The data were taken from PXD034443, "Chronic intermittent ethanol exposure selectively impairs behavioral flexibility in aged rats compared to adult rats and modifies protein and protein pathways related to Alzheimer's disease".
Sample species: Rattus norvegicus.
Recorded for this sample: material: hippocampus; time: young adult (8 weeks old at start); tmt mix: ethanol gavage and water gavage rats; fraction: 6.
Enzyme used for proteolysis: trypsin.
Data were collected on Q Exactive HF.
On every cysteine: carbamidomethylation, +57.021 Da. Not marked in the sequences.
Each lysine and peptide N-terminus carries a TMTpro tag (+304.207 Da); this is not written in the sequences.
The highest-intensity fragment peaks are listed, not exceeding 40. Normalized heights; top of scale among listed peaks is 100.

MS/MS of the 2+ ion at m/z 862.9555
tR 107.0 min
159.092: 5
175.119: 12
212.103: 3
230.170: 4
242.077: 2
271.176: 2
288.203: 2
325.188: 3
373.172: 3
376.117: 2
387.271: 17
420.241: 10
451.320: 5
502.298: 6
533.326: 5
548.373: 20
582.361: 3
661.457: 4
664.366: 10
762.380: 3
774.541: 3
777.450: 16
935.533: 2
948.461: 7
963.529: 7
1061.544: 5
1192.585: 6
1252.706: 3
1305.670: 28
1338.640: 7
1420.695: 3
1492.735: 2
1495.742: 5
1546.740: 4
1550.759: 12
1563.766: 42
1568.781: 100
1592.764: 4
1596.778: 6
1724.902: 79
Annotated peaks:
  175.119 y(1) +R
  288.203 y(2) +I
  387.271 y(3) +V
  502.298 y(4) +D
  762.380 y(6) +ME
  948.461 y(7) +W
  1061.544 y(8) +L
  1192.585 y(9) +M
  1305.670 y(10) +L
  420.241 b(1) +D
  533.326 b(2) +L
  664.366 b(3) +M
  777.450 b(4) +L
  963.529 b(5) +W
  1338.640 b(8) +MED
  271.176 y(2)-NH3
  935.533 a(5)
  1724.902 p
  376.117 internal MED
  159.092 imm W
Assignment: DLMLWMEDVIR (very high, 99%)
Mods: only the fixed ones | Error: +0.1 ppm | Matched intensity: 50% | Cleavages seen: 9 of 10 | Measured neutral mass: 1723.896 Da